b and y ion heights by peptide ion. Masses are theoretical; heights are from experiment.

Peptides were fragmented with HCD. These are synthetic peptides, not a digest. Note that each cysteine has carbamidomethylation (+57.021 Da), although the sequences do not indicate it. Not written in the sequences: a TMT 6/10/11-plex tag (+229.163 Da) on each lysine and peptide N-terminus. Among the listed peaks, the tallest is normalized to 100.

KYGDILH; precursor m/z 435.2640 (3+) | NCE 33
- 156.077 (45) y1
- 269.161 (3) y2
- 461.774 (100) b4^2
- 518.316 (27) b5^2
- 574.858 (16) b6^2
- 922.540 (1) b4

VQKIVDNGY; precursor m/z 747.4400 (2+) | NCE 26
- 329.239 (9) b1
- 353.146 (1) y3
- 457.297 (3) b2
- 464.323 (12) b4^2
- 468.173 (1) y4
- 513.857 (19) b5^2
- 571.371 (100) b6^2
- 628.392 (22) b7^2
- 656.903 (17) b8^2
- 814.555 (2) b3
- 927.639 (2) b4
- 1026.708 (3) b5
- 1037.583 (5) y7
- 1141.734 (3) b6
- 1165.641 (10) y8

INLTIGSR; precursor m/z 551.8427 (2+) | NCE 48
- 175.119 (68) y1
- 262.151 (10) y2
- 319.172 (16) y3
- 343.254 (41) b1
- 432.257 (15) y4
- 457.297 (100) b2
- 533.304 (13) y5
- 570.381 (54) b3
- 646.388 (10) y6
- 671.429 (41) b4
- 760.431 (17) y7
- 784.513 (3) b5
- 841.534 (4) b6

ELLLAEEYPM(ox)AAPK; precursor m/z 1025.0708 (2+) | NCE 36
- 359.213 (29) b1
- 376.276 (12) y1
- 472.297 (37) b2
- 473.328 (100) y2
- 544.366 (18) y3
- 585.381 (53) b3
- 615.403 (11) y4
- 698.465 (44) b4
- 769.502 (30) b5
- 859.491 (12) y6
- 898.545 (30) b6
- 1022.554 (3) y7
- 1027.587 (50) b7
- 1151.597 (2) y8
- 1190.651 (33) b8
- 1280.639 (2) y9
- 1287.703 (11) b9
- 1351.677 (3) y10
- 1464.761 (1) y11
- 1576.813 (1) b12
- 1577.845 (1) y12

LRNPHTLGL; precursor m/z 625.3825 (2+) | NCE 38
- 132.102 (9) y1
- 189.123 (10) y2
- 343.254 (10) b1
- 355.729 (10) b4^2
- 403.255 (6) y4
- 424.259 (99) b5^2
- 474.782 (100) b6^2
- 499.355 (13) b2
- 531.325 (69) b7^2
- 540.314 (9) y5
- 559.835 (74) b8^2
- 613.398 (29) b3
- 637.367 (17) y6
- 751.410 (6) y7
- 847.510 (29) b5
- 907.511 (7) y8

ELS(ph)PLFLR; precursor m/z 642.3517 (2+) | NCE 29
- 175.119 (23) y1
- 288.203 (12) y2
- 359.213 (10) b1
- 435.271 (15) y3
- 472.297 (6) b2
- 639.295 (4) b3
- 645.408 (100) y5
- 849.432 (7) b5
- 996.500 (5) b6
- 1109.584 (3) b7

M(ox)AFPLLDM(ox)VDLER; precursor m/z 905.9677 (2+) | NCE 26
- 175.119 (40) y1
- 377.206 (40) b1
- 417.246 (100) y3
- 448.243 (20) b2
- 595.311 (100) b3
- 778.376 (60) y6
- 1033.559 (60) b7
- 1216.624 (60) y10
- 1394.690 (20) b10